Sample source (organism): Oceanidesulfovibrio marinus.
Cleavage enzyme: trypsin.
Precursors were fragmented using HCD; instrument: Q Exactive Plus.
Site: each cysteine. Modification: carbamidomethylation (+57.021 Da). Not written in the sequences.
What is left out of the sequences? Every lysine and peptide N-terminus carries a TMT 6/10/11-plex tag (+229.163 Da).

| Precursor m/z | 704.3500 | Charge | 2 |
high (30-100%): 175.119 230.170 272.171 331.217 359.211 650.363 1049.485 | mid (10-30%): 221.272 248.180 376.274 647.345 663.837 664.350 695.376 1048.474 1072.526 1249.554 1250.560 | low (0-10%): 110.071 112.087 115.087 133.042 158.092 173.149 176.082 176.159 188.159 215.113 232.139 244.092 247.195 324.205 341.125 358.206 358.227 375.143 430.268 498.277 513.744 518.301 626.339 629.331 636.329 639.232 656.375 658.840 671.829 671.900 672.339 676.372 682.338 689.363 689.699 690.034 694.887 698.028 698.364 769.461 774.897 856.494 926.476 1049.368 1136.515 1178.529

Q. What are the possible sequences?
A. EPTVISCCGR
Assignment confidence: 99%

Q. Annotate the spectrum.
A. 175.12 [y1 +R] | 232.14 [y2 +G] | 639.23 [y5 +SCC] | 1049.49 [y9] | 359.21 [b1 +E] | 656.38 [b4 +PTV] | 769.46 [b5 +I] | 856.49 [b6 +S] | 158.09 [y1-NH3] | 215.11 [y2-NH3] | 375.14 [y3-NH3] | 331.22 [a1] | 112.09 [imm. R-NH3] | 133.04 [imm. C(cam)] | 230.17 [intact tag]

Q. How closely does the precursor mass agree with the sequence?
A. With a calculated m/z of 704.3497, the error comes to +0.4 ppm.